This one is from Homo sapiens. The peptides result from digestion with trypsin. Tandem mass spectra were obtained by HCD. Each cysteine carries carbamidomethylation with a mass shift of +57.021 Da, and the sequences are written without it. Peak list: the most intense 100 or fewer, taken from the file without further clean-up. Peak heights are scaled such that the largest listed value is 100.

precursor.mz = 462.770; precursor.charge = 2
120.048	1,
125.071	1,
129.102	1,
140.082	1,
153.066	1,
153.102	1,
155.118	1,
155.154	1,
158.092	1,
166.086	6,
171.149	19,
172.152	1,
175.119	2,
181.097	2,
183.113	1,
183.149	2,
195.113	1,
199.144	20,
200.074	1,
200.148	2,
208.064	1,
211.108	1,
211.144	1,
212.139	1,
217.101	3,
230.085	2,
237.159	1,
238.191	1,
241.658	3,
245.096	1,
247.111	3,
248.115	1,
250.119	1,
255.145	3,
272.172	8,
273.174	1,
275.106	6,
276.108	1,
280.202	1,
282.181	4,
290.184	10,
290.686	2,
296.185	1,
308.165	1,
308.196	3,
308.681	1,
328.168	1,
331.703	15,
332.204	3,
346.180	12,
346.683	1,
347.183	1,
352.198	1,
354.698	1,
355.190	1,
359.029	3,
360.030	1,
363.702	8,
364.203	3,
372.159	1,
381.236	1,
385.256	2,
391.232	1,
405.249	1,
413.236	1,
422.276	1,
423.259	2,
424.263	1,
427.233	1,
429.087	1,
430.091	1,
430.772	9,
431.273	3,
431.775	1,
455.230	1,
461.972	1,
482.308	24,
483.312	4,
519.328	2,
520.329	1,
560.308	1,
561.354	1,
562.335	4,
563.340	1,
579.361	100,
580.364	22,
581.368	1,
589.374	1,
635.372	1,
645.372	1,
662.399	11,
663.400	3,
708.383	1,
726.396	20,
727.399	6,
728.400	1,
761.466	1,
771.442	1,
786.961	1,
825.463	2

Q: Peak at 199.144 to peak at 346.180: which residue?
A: Observed 147.036, residue mass 147.035, matched to methionine (M) with oxidation.

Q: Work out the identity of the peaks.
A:
175.119	y1 +R
272.172	y2 +P
385.256	y3 +I
482.308	y4 +P
241.658	y4 2+
579.361	y5 +P
290.184	y5 2+
726.396	y6 +M[+15.9949]
363.702	y6 2+
825.463	y7 +V
413.236	y7 2+
199.144	b2 +VV
346.180	b3 +M[+15.9949]
158.092	y1-NH3
255.145	y2-NH3
562.335	y5-NH3
662.399	y6-CH4SO
331.703	y6-CH4SO 2+
355.190	y6-NH3 2+
761.466	y7-CH4SO
381.236	y7-CH4SO 2+
282.181	b3-CH4SO
328.168	b3-H2O
589.374	b6-CH4SO
171.149	a2
430.772	precursor-CH4SO 2+
183.149	int. PI-CO
195.113	int. PP
211.144	int. PI
217.101	int. M[+15.9949]P-CO
245.096	int. M[+15.9949]P
247.111	int. VM[+15.9949]
308.196	int. PPI
405.249	int. PPIP
455.230	int. M[+15.9949]PPI
172.152	a2 M+1
200.148	b2 M+1
248.115	int. VM[+15.9949] M+1
273.174	y2 M+1
290.686	y5 2+ M+1
332.204	y6-CH4SO 2+ M+1
347.183	b3 M+1
364.203	y6 2+ M+1
431.273	precursor-CH4SO 2+ M+1
431.775	precursor-CH4SO 2+ M+2
483.312	y4 M+1
563.340	y5-NH3 M+1
580.364	y5 M+1
581.368	y5 M+2
663.400	y6-CH4SO M+1
727.399	y6 M+1
728.400	y6 M+2

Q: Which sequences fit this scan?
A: VVM[+15.9949]PPIPR
Confidence: 99%

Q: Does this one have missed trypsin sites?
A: None were missed.

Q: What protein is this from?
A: Protein FAM78B (FAM78B, Q5VT40), residues 55 to 62.

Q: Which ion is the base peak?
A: m/z 579.361 is assigned as y5, that is, the last 5 residues (PPIPR), charge 1+.